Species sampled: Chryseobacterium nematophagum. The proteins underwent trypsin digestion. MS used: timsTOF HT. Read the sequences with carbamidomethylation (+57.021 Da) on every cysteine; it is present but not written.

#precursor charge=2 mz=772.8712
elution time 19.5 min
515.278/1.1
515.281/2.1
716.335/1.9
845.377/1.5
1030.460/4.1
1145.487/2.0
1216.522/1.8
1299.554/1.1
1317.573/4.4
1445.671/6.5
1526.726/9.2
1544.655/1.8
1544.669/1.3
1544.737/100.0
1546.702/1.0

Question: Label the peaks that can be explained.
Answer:
- y6, 716.34
- y7, 845.38
- y9, 1030.46
- y10, 1145.49
- y11, 1216.52
- y12, 1317.57
- y13, 1445.67
- b5, 515.28
- y12-H2O, 1299.55
- precursor, 1544.74

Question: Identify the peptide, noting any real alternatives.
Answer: VKTADGQEGYAYSR, 99%

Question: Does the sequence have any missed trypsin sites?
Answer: The chain stayed uncut after K2, which makes 1.

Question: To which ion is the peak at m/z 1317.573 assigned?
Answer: m/z 1317.573 = y12; the last 12 residues (TADGQEGYAYSR), charge 1+.

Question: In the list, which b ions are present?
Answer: b5.